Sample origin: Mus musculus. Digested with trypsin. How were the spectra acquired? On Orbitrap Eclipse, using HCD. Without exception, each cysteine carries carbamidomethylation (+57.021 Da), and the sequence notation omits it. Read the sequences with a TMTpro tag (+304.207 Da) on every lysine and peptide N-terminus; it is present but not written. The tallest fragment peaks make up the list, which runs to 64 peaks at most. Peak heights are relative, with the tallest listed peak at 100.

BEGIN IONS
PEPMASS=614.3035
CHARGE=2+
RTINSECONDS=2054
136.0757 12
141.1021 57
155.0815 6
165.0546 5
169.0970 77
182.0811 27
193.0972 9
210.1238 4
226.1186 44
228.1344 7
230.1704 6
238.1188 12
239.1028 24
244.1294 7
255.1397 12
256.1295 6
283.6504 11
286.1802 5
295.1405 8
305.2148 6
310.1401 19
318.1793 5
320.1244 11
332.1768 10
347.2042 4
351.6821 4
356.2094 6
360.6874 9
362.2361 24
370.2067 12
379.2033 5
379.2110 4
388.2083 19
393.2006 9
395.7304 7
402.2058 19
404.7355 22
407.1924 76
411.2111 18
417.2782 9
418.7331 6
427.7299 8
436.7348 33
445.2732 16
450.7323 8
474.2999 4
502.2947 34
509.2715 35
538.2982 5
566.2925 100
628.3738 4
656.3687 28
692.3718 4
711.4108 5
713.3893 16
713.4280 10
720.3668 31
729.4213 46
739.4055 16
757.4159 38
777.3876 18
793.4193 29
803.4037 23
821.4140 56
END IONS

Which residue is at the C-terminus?
Tyrosine, Y.

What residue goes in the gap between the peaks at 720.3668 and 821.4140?
The step is 101.0472; threonine (T) has residue mass 101.0477 and matches it.

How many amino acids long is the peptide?
Length: 10 residues.

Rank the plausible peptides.
GM[+15.9949]GPGTPAGY
Reliability: 99%

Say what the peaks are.
y1 (182.0811); y2 (239.1028); y3 (310.1401); y4 (407.1924); b1 (362.2361); b2 (509.2715); b3 (566.2925); b5 (720.3668); b6 (821.4140); b2-CH4SO (445.2732); b3-CH4SO (502.2947); b5-CH4SO (656.3687); b6-CH4SO (757.4159); b6-H2O (803.4037); a3 (538.2982); a5 (692.3718); a6 (793.4193); int(PAG) (226.1186); int(PGT-H2O) (238.1188); int(PGT) (256.1295); imm Y (136.0757); cleaved tag (305.2148)